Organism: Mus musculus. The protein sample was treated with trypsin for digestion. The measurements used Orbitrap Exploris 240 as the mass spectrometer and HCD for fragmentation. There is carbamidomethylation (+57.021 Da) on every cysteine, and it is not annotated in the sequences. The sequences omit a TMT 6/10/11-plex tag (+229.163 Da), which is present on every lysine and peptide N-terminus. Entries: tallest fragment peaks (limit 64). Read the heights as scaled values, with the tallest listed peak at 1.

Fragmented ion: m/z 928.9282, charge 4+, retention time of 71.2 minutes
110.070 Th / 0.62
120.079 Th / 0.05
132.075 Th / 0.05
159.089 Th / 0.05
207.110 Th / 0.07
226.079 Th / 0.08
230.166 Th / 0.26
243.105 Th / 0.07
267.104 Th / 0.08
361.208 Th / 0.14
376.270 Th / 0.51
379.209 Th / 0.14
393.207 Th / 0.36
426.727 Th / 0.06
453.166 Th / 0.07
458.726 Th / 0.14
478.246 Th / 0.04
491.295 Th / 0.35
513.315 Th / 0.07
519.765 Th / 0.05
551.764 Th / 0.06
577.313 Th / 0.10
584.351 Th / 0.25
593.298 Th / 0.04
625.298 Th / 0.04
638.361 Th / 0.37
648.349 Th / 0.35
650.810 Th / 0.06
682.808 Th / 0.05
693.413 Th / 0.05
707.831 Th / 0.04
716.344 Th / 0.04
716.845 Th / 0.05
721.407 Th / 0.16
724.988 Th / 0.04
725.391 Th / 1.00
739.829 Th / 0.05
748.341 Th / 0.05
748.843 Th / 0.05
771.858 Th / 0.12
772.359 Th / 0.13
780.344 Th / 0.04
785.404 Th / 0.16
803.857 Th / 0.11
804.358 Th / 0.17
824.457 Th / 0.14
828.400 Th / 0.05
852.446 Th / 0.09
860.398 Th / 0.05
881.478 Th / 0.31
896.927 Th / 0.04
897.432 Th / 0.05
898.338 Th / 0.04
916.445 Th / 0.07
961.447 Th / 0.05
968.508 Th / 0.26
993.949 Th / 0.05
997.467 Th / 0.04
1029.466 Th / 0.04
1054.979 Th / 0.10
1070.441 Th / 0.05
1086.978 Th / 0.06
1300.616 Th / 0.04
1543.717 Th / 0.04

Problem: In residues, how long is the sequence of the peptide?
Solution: Length: 28 residues.

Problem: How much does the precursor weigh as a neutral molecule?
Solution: Result 3711.684 Da; calc: (m/z − 1.00728) × 4.

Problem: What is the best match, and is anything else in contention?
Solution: M(+15.99)TVAHMWFDNQIHEADTTENQSGVSFDK [0.99]

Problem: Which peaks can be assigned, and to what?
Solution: 110.07: imm. H, 120.08: imm. F, 159.09: imm. W, 230.17: whole tag, 243.11: NQ internal, 267.10: HE internal, 376.27: y(1), 393.21: b(5)^2, 453.17: HEAD internal, 458.73: b(6)^2, 478.25: b(2), 491.30: y(2), 513.32: b(3)-CH4SO, 551.76: b(7)^2, 577.31: b(3), 584.35: b(4)-CH4SO, 625.30: b(8)^2, 638.36: y(3), 648.35: b(4), 682.81: b(9)^2, 721.41: b(5)-CH4SO, 725.39: y(4), 739.83: b(10)^2, 785.40: b(5), 803.86: b(11)^2, 804.36: b(11)^2 isotope, 824.46: y(5), 852.45: b(6)-CH4SO, 860.40: b(12)^2, 881.48: y(6), 916.45: b(6), 968.51: y(7), 1300.62: b(9)-CH4SO

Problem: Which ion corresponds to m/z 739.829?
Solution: m/z 739.829 is due to b(10)^2, that is, the first 10 residues (MTVAHMWFDN), charge 2+.

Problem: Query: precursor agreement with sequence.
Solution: The calculated value is m/z 928.9408, and the resulting error is -13.5 ppm.

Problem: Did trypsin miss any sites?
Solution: Missed sites: 0.